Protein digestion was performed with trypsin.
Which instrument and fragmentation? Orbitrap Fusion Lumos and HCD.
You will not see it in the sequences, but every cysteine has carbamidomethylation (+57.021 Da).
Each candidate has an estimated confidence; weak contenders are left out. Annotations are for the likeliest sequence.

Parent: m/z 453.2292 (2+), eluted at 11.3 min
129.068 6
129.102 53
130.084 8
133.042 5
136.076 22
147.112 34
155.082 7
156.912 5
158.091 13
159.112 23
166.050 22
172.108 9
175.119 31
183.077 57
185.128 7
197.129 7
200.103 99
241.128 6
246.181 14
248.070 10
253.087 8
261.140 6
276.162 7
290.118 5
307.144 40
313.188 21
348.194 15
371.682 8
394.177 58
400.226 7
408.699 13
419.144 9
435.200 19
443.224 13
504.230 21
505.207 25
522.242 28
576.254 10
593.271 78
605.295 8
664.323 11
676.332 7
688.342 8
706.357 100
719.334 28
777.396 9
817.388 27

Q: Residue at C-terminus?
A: Lysine [K].

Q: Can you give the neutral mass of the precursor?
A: 904.444 Da, i.e. (m/z − 1.00728) × 2.

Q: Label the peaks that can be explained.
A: 147.112 (y1 +K), 307.144 (y2 +C), 394.177 (y3 +S), 522.242 (y4 +Q), 593.271 (y5 +A), 706.357 (y6 +L), 200.103 (b2 +AQ), 313.188 (b3 +L), 129.102 (y1-H2O), 130.084 (y1-NH3), 290.118 (y2-NH3), 504.230 (y4-H2O), 505.207 (y4-NH3), 688.342 (y6-H2O), 817.388 (y7-NH3), 183.077 (b2-NH3), 172.108 (a2), 185.128 (internal-LA), 248.070 (internal-SC), 133.042 (immonium C(cam))

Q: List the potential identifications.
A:
  AQLAQSCK [99%]

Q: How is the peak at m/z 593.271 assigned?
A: For m/z 593.271, the assignment is y5: the last 5 residues (AQSCK), charge 1+.

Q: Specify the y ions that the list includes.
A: y1, y2, y3, y4, y5 and y6.